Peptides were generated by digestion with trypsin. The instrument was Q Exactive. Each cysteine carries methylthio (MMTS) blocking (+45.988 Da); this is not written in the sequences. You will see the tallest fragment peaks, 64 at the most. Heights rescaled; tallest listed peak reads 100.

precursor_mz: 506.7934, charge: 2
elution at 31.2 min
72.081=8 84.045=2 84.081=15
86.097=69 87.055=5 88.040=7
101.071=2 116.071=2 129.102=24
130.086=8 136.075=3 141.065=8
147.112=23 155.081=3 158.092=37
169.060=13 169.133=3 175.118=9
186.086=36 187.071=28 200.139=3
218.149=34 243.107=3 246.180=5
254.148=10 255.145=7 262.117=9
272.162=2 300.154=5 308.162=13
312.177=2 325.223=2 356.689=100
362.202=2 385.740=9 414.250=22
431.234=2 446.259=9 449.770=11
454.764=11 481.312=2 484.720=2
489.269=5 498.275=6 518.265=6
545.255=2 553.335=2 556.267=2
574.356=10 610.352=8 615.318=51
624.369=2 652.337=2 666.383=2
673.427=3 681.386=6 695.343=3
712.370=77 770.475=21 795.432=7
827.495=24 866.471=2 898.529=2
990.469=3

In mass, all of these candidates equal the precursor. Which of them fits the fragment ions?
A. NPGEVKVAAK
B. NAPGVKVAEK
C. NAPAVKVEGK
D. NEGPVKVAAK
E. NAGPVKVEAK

Candidate E. Matched b and y ion counts: 6 for A, 11 for B, 7 for C, 6 for D and 15 for E.

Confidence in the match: 99%
Fragment assignments: a2 = 158.092; b2 = 186.086; y2 = 218.149; y1-H2O = 129.102; y8 = 827.495; y1 = 147.112; y8++ = 414.250; y7 = 770.475; imm K-NH3 = 84.081; b2-NH3 = 169.060; y9++ = 449.770; y5 = 574.356; GPV internal = 254.148; y4 = 446.259; y7++ = 385.740; imm V = 72.081; y1-NH3 = 130.086; b8 = 795.432; precursor-NH3++ = 498.275; a1 = 87.055; b3 = 243.107; y6 = 673.427; y2-H2O = 200.139; b9 = 866.471; PVKVEA internal = 624.369; PVKVE internal = 553.335; y9 = 898.529; PVK internal = 325.223; imm E-H2O = 84.045
Likely also present: EGIPPSQQR (2+, m/z 506.26): y1 = 175.118; b2 = 187.071; b3 = 300.154; y3 = 431.234; y4 = 518.265; y5 = 615.318; y6 = 712.370